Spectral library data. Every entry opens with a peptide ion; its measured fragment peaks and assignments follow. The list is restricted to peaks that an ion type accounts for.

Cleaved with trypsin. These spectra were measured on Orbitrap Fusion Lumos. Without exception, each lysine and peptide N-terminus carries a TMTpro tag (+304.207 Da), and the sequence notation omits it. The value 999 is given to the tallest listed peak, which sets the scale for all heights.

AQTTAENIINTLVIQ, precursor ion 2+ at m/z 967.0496
147.076 ... 197 [y1]
260.160 ... 219 [y2]
311.170 ... 293 [internal INT-H2O]
329.182 ... 159 [internal INT]
376.250 ... 121 [b1]
504.308 ... 116 [b2]
605.359 ... 197 [b3]
706.407 ... 380 [b4]
777.441 ... 485 [b5]
906.479 ... 438 [b6]
1020.527 ... 999 [b7]
1105.614 ... 138 [a8]
1133.609 ... 943 [b8]
1246.692 ... 494 [b9]
Probability: 0.99

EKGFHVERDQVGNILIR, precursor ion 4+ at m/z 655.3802
175.119 ... 851 [y1]
288.203 ... 131 [y2]
305.214 ... 308 [cleaved tag]
403.241 ... 154 [b5+++]
406.262 ... 136 [a1]
434.255 ... 212 [b1]
436.259 ... 100 [b6+++]
462.291 ... 118 [b3++]
535.827 ... 555 [b4++]
569.655 ... 245 [b9+++]
592.348 ... 427 [y10++]
685.434 ... 398 [y6]
702.381 ... 999 [b13+++]
740.076 ... 509 [b14+++]
912.557 ... 676 [y8]
1027.588 ... 236 [y9]
1053.070 ... 264 [b13++]
1295.693 ... 156 [y11-NH3]
Probability: 0.99

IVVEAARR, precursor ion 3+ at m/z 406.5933
175.118 ... 967 [y1]
237.150 ... 434 [y4++]
305.213 ... 338 [cleaved tag]
351.204 ... 102 [y6++]
385.230 ... 132 [y3-NH3]
390.301 ... 149 [a1]
400.739 ... 210 [y7++]
418.298 ... 999 [b1]
456.267 ... 361 [y4-NH3]
473.292 ... 250 [y4]
517.366 ... 901 [b2]
585.308 ... 505 [y5-NH3]
602.335 ... 285 [y5]
616.434 ... 249 [b3]
684.377 ... 394 [y6-NH3]
701.402 ... 359 [y6]
745.476 ... 111 [b4]
782.457 ... 56 [y7-H2O]
783.444 ... 442 [y7-NH3]
800.471 ... 421 [y7]
Probability: 0.99